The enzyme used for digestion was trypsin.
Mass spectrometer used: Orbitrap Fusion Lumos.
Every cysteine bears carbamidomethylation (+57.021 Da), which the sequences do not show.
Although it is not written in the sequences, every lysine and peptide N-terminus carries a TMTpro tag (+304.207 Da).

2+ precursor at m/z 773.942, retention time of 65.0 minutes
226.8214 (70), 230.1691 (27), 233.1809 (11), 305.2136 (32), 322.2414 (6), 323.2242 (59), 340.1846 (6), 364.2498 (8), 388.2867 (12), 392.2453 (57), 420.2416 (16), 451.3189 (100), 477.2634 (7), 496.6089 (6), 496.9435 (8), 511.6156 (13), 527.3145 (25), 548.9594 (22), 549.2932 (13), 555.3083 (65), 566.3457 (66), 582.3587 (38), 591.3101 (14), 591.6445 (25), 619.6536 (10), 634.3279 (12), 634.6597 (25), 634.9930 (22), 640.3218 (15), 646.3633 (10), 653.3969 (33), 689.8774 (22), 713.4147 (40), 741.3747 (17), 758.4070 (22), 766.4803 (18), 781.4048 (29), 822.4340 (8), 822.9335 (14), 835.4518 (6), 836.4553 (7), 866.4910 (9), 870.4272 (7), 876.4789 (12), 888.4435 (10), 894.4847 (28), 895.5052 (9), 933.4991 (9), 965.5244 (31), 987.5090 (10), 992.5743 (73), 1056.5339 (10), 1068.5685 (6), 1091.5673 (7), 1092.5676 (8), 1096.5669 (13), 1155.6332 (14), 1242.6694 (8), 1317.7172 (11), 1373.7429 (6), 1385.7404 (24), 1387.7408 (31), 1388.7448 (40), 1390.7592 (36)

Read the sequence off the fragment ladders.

The precursor ion (m/z 773.942, charge 2+) has a neutral mass of 1545.869 Da.

y ions in order from the C-terminus, measured from water plus a proton (19.018):
y1 451.3189: +432.3011 = K(+304.21)
y2 582.3587: +131.0398 = M
y3 653.3969: +71.0382 = A
y4 766.4803: +113.0834 = L/I
y6 992.5743: +226.0940 = perhaps E + P (order unknown)
y7 1155.6332: +163.0589 = Y
Going from the last y ion to the whole peptide (MH+): 391.24 = S with the terminal +304.21

b ladder (N-terminus first), start = proton (1.007):
b1 392.2453: +391.2380 = S with the terminal +304.21
b2 555.3083: +163.0630 = Y
b4 781.4048: +226.0965 = perhaps E + P (order unknown)
b5 894.4847: +113.0799 = L/I
b6 965.5244: +71.0397 = A
b7 1096.5669: +131.0425 = M
MH+ less water exceeds the last b ion by 432.30, corresponding to K(+304.21)

What the steps support is SY{226.0965}LAMK; they leave the rest open. Any L could be I.

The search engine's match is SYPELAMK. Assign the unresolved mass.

226.0965: PE, 226.095 by calculation
The whole peptide comes to 1545.872 Da, against 1545.869 measured.

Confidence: very high, 99%
Marked peaks: 305.21 = whole tag; 340.18 = internal PEL; 364.25 = a1; 392.25 = b1; 451.32 = y1; 527.31 = a2; 555.31 = b2; 582.36 = y2; 653.40 = y3; 766.48 = y4; 781.40 = b4; 866.49 = a5; 876.48 = b5-H2O; 894.48 = b5; 965.52 = b6; 992.57 = y6; 1068.57 = a7; 1096.57 = b7; 1155.63 = y7